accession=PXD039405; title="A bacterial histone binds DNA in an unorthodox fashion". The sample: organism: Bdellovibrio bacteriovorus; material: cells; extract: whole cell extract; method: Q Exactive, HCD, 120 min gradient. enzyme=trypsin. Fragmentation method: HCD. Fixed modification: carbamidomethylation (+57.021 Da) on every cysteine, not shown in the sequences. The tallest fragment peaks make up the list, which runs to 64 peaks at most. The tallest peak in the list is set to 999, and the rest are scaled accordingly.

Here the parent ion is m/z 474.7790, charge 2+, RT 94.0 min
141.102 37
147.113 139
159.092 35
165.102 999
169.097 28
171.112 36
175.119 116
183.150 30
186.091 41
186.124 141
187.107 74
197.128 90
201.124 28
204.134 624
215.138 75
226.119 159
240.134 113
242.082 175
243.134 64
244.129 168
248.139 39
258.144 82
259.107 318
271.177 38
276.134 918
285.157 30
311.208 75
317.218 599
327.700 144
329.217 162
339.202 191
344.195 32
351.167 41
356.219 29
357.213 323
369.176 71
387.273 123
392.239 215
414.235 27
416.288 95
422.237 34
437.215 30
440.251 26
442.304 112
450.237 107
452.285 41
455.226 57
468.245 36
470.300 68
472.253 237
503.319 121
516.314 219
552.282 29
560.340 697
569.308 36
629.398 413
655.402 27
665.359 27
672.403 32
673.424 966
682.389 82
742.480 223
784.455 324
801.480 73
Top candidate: FQIGSVIGK
Est. probability: 99%
Lower-ranked matches: none
PTMs: none
Calculated mass: 947.5440 Da
Cleavages seen: 8 of 8
Organism: Bdellovibrio bacteriovorus
Neutral mass: 947.543 Da
Order not shown by the fragments: none
Explained peaks: 147.113 is y1, 204.134 is y2, 317.218 is y3, 416.288 is y4, 503.319 is y5, 560.340 is y6, 673.424 is y7, 801.480 is y8, 276.134 is b2, 186.124 is y2-18, 187.107 is y2-17, 784.455 is y8-17, 392.239 is y8-18^2, 259.107 is b2-17, 248.139 is a2, 171.112 is int IG, 226.119 is int GSV-18, 240.134 is int IGS-18, 244.129 is int GSV, 258.144 is int IGS, 357.213 is int IGSV